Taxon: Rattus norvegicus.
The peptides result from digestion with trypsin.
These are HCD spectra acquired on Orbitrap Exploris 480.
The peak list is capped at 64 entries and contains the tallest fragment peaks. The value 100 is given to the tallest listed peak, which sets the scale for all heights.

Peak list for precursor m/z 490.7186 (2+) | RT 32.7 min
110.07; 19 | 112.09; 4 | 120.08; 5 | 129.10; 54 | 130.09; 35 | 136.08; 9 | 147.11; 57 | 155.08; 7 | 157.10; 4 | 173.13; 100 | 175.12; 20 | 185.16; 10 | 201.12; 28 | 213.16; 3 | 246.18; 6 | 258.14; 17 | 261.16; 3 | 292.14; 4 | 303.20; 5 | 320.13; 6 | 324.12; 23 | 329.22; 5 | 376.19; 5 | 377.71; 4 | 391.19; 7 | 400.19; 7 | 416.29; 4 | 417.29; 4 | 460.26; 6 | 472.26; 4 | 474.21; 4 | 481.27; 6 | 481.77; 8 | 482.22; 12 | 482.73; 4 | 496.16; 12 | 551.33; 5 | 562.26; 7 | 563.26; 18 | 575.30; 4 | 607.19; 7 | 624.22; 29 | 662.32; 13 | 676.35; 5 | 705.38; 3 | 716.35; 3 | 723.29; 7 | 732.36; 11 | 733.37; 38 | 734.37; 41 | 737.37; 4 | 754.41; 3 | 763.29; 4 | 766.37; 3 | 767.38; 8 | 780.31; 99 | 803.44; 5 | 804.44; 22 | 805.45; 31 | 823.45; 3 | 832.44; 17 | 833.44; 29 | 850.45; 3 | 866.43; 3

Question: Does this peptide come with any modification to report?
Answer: Yes: methylthio (MMTS) blocking on C8.

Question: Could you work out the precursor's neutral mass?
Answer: 979.423 Da, which is the difference m/z − 1.00728 multiplied by 2.

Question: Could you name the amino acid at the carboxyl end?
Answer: Arginine, R.

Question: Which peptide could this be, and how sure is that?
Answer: TVGVQGDC[Methylthio]R [99%]

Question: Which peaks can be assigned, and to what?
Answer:
175.12: y1
324.12: y2
496.16: y4
624.22: y5
723.29: y6
780.31: y7
201.12: b2
258.14: b3
607.19: y5-17
173.13: a2
112.09: imm. R-17

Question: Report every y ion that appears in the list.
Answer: y1, y2, y4, y5, y6 and y7.

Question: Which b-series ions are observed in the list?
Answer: b2 and b3.